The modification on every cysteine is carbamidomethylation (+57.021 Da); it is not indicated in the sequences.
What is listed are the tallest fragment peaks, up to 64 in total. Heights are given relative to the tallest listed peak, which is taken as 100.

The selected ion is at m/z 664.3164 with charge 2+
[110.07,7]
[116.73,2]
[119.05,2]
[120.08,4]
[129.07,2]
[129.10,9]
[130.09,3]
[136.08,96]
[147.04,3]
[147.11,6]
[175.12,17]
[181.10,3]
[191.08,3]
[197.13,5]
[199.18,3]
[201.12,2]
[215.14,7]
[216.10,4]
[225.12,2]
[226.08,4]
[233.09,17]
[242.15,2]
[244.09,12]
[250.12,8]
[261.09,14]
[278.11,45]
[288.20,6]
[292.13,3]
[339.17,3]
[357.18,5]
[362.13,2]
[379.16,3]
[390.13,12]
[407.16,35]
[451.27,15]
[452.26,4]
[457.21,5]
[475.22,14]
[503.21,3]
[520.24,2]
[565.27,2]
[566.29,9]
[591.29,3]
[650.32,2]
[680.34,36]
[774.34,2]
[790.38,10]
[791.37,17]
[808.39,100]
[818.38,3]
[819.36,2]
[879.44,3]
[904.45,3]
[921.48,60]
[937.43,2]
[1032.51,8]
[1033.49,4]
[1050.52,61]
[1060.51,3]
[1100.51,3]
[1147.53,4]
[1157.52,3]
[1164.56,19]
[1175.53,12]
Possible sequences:
1. YNEIQNDYLR: 99%
Chemical formula: C58H86N16O20; Theoretical neutral mass: 1326.6204 Da; Matched intensity: 81%; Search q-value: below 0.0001; Neutral mass: 1326.618 Da
Fragment annotation: 136.08 (imm Y); 175.12 (y1); 216.10 (int. NE-CO); 226.08 (int. NE-H2O); 242.15 (int. IQ); 244.09 (int. NE); 250.12 (a2); 261.09 (b2-NH3); 278.11 (b2); 288.20 (y2); 339.17 (int. NEI-H2O); 357.18 (int. NEI); 379.16 (a3); 390.13 (b3-NH3); 407.16 (b3); 451.27 (y3); 503.21 (b4-NH3); 520.24 (b4); 566.29 (y4); 680.34 (y5); 790.38 (y6-H2O); 791.37 (y6-NH3); 808.39 (y6); 904.45 (y7-NH3); 921.48 (y7); 1032.51 (y8-H2O); 1033.49 (y8-NH3); 1050.52 (y8); 1147.53 (y9-NH3); 1164.56 (y9)

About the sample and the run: The study covers Homo sapiens and Mus musculus. Enzyme used for proteolysis: trypsin. Fragment ions were generated by HCD.